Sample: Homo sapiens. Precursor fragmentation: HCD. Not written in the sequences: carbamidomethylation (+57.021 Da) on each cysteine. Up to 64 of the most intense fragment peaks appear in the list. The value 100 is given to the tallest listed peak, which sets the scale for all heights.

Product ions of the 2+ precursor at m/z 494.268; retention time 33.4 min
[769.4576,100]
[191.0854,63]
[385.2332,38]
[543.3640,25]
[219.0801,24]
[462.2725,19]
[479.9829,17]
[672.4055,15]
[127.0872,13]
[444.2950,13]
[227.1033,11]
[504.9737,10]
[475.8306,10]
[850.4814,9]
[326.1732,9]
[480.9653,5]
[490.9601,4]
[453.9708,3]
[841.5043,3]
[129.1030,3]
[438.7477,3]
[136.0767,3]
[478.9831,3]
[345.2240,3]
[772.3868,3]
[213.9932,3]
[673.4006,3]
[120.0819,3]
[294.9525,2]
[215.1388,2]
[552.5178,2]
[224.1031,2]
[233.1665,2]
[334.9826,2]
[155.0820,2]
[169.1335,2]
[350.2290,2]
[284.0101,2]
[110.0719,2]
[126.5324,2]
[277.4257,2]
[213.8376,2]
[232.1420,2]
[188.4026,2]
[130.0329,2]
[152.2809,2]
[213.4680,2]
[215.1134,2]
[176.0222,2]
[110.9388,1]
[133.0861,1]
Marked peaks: 155.0820 = b2-CH4SO, 191.0854 = a2, 215.1134 = y2-NH3, 219.0801 = b2, 227.1033 = internal PE, 232.1420 = y2, 326.1732 = internal PEV, 345.2240 = y3, 385.2332 = y7++, 444.2950 = y4, 462.2725 = precursor-CH4SO++, 543.3640 = y5, 672.4055 = y6, 769.4576 = y7
Ranked matches:
- M(ox)APEVVLGR (99%)
Calculated mass: 986.5219 Da | Intensity explained: 71% | Neutral mass: 986.521 Da | Order taken from the database: M1-A2, G8-R9